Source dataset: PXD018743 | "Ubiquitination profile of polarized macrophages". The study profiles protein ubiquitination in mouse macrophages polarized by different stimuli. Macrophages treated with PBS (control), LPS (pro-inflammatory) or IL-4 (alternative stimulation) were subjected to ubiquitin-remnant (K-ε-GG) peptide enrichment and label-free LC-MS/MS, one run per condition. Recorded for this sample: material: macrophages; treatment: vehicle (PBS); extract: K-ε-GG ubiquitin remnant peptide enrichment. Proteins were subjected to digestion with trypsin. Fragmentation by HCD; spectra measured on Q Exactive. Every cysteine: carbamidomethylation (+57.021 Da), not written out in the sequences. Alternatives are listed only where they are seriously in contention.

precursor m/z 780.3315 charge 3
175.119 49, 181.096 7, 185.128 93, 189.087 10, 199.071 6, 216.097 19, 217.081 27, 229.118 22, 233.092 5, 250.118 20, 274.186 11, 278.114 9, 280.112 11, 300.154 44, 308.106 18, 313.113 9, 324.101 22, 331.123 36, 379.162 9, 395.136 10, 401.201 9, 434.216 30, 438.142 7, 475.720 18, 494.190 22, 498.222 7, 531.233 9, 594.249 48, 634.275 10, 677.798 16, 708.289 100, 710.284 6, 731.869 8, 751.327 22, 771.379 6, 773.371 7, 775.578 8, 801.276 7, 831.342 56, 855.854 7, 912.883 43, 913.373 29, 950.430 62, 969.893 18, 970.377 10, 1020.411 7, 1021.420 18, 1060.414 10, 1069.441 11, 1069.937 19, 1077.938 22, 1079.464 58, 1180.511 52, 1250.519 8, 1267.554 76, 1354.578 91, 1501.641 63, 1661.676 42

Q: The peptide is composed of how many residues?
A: A total of 18 residues.

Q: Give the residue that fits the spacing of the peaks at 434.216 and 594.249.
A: The distance between the peaks is 160.033, which fits the residue mass of cysteine (C) with carbamidomethylation, 160.031.

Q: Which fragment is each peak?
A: 175.119 (y1); 274.186 (y2); 434.216 (y3); 594.249 (y4); 708.289 (y5); 950.430 (y6); 475.720 (y6++); 1079.464 (y7); 1180.511 (y8); 1267.554 (y9); 634.275 (y9++); 1354.578 (y10); 677.798 (y10++); 1501.641 (y11); 751.327 (y11++); 1661.676 (y12); 831.342 (y12++); 912.883 (y13++); 969.893 (y14++); 1020.411 (y15++); 1077.938 (y16++); 185.128 (b2); 300.154 (b3); 401.201 (b4); 531.233 (y7-H2O++); 1250.519 (y9-NH3); 498.222 (b5-NH3); 189.087 (internal ST); 199.071 (internal DT-H2O); 216.097 (internal TN); 217.081 (internal DT); 229.118 (internal LD); 250.118 (internal NY-CO); 278.114 (internal NY); 280.112 (internal CF-CO); 308.106 (internal CF); 313.113 (internal DTN-H2O); 324.101 (internal YC); 331.123 (internal DTN); 379.162 (internal TNY); 395.136 (internal CFS); 438.142 (internal NYC); 494.190 (internal DTNY)

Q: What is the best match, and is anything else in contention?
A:
* ALDTNYCFSSTEK[+114.0429]NCCVR (confidence 99%)